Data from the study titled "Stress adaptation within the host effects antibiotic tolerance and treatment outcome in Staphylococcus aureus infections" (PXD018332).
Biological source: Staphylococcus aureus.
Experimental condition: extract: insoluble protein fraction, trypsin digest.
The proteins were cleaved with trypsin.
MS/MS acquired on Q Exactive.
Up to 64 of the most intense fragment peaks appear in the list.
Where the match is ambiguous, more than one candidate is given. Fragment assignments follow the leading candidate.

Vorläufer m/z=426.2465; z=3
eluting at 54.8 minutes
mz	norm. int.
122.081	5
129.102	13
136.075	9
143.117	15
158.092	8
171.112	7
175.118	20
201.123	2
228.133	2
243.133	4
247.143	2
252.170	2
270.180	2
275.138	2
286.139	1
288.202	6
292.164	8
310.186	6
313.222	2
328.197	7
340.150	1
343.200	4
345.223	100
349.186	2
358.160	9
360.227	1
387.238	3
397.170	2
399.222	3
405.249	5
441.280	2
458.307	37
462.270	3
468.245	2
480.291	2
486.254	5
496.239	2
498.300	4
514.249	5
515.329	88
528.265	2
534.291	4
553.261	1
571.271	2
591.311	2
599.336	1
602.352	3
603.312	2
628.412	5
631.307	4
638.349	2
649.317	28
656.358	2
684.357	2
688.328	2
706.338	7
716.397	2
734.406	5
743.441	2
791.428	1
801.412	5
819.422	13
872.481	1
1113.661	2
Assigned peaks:
136.08: immonium Y
143.12: int(LG-CO)
158.09: y1-NH3
171.11: int(LG)
175.12: y1
228.13: int(GLG)
243.13: int(LE)
275.14: b2-NH3
286.14: int(DLG)
288.20: y2
292.16: b2
328.20: y3-NH3
340.15: int(LED-H2O)
345.22: y3
358.16: int(LED)
387.24: b3-H2O
399.22: int(DLGL)
405.25: b3
441.28: y4-NH3
458.31: y4
486.25: int(KLED)
498.30: y5-NH3
515.33: y5
534.29: b4
628.41: y6
631.31: b5-H2O
649.32: b5
743.44: y7
791.43: a7
801.41: b7-H2O
819.42: b7
872.48: y8
1113.66: y10
ID: YKLEDLGLGLR - 99%
Monoisotopic mass: 1275.7187 Da; Protein match: DNA-directed RNA polymerase subunit alpha (rpoA, P66705); Precursor neutral mass: 1275.718 Da; Order taken from the database: none